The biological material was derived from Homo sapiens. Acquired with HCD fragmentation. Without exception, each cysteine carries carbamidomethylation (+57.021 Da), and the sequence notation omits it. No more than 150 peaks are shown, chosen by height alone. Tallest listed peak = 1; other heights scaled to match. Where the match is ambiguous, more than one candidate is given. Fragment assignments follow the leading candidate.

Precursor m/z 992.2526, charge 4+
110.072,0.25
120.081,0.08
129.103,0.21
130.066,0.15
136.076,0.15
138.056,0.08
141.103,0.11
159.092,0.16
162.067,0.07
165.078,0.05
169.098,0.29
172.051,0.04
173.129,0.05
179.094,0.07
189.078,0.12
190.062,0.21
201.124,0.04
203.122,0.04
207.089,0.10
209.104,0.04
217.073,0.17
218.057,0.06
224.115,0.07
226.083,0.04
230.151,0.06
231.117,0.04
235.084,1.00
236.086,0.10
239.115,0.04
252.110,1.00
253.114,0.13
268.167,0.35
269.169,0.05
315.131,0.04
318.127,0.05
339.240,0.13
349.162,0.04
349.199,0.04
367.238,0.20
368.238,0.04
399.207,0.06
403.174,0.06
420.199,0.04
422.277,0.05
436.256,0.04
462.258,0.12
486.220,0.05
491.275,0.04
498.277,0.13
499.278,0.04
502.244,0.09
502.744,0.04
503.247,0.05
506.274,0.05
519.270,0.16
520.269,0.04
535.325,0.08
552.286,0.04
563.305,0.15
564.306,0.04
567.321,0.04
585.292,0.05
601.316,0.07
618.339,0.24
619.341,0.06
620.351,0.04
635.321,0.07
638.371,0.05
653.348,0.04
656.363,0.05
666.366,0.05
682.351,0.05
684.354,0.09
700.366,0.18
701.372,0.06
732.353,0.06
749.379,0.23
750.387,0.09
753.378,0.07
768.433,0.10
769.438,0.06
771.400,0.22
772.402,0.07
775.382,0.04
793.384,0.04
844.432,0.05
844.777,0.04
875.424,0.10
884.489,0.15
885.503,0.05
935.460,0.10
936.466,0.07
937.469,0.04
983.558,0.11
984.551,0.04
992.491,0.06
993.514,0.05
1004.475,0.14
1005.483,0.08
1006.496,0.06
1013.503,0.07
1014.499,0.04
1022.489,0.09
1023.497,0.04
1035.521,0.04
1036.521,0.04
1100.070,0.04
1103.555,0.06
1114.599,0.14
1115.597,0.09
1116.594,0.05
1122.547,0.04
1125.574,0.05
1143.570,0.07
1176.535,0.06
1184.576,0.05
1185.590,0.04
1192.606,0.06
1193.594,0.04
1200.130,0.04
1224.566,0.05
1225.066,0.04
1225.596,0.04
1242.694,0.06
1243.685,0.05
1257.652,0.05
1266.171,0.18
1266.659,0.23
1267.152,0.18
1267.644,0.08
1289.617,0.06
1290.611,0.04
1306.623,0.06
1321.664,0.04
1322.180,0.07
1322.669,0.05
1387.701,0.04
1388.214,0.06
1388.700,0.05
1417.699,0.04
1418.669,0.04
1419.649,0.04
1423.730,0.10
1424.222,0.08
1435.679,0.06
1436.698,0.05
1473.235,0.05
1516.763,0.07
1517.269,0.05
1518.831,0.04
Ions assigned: 110.072 is immonium H | 136.076 is immonium Y | 141.103 is int PA-CO | 159.092 is immonium W | 169.098 is int PA | 173.129 is int SL-CO | 201.124 is int SL | 203.122 is int VM-CO | 209.104 is int AH | 224.115 is a2 | 230.151 is int TK | 231.117 is int VM | 235.084 is b2-NH3 | 236.086 is b2-NH3 iso1 | 239.115 is int HT | 252.110 is b2 | 253.114 is b2 iso1 | 268.167 is int PAV | 269.169 is int PAV iso1 | 315.131 is int ANE | 318.127 is int MW | 349.162 is b3 | 367.238 is int PAVV | 368.238 is int PAVV iso1 | 403.174 is b4-NH3 | 420.199 is b4 | 462.258 is y4 | 491.275 is a5 | 498.277 is int PAVVM | 499.278 is int PAVVM iso1 | 502.244 is b5-NH3 | 503.247 is b5-NH3 iso1 | 506.274 is int PASHL | 519.270 is b5 | 520.269 is b5 iso1 | 552.286 is b10-H2O++ | 563.305 is y5 | 564.306 is y5 iso1 | 601.316 is b6-NH3 | 618.339 is b6 | 619.341 is b6 iso1 | 635.321 is int PASHLE | 682.351 is y6-H2O | 684.354 is int PAVVMW | 700.366 is y6 | 701.372 is y6 iso1 | 732.353 is b7-NH3 | 749.379 is b7 | 750.387 is b7 iso1 | 771.400 is y7 | 772.402 is y7 iso1 | 793.384 is b15-H2O++ | 844.432 is y23+++ | 884.489 is y8 | 935.460 is b8 | 936.466 is b8 iso1 | 937.469 is b8 iso2 | 983.558 is y9 | 1004.475 is b9-H2O | 1005.483 is b9-H2O iso1 | 1022.489 is b9 | 1023.497 is b9 iso1 | 1103.555 is b10-H2O | 1114.599 is y10 | 1115.597 is y10 iso1 | 1116.594 is y10 iso2 | 1192.606 is b11 | 1224.566 is b23++ | 1225.066 is b23++ iso1 | 1242.694 is y11 | 1257.652 is y23-NH3++ | 1266.171 is y23++ | 1289.617 is b12-NH3 | 1290.611 is b12-NH3 iso1 | 1321.664 is y24-H2O++ | 1322.669 is parent+++ | 1387.701 is y25++ | 1418.669 is b13-NH3 | 1435.679 is b13 | 1518.831 is y13
Peptide matches:
#1 NHPAVVMWSVANEPASHLESAGYYLKMVIAHTKSLD, 99%
Modified residues: none
Elemental formula: C178H273N47O52S2
Calculated monoisotopic mass: 3964.9604 Da
Backbone bonds with an ion: 19 of 35
Source protein: Beta-glucuronidase (GUSB, P08236)
Taxon: Homo sapiens